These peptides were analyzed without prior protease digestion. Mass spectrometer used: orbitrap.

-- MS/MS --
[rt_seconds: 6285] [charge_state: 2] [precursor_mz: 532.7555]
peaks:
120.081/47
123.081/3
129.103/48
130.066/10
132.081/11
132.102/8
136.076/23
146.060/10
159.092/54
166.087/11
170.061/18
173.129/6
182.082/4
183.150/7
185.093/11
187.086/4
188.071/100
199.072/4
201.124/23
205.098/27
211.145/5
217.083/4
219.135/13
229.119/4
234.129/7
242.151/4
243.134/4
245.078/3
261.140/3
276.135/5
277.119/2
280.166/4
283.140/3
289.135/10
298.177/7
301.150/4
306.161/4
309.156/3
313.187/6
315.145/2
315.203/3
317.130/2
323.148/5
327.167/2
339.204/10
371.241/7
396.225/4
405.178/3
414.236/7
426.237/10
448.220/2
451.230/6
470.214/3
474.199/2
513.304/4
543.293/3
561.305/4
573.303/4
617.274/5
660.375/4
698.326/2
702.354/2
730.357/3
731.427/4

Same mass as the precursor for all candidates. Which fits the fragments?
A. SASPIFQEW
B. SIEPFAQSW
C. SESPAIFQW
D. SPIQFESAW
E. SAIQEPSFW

Choice D, SPIQFESAW. Per candidate, the matched b and y ions number 1 for A, 2 for B, 2 for C, 7 for D and 1 for E.

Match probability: 99%
Fragment assignments:
159.092 Imm-W
120.081 Imm-F
205.098 y(1)
185.093 b(2)
339.204 internal-PIQ
426.237 b(4)
298.177 b(3)
276.135 y(2)
280.166 b(3)-H2O
573.303 b(5)
187.086 y(1)-H2O
405.178 internal-QFE
474.199 y(4)-H2O
702.354 b(6)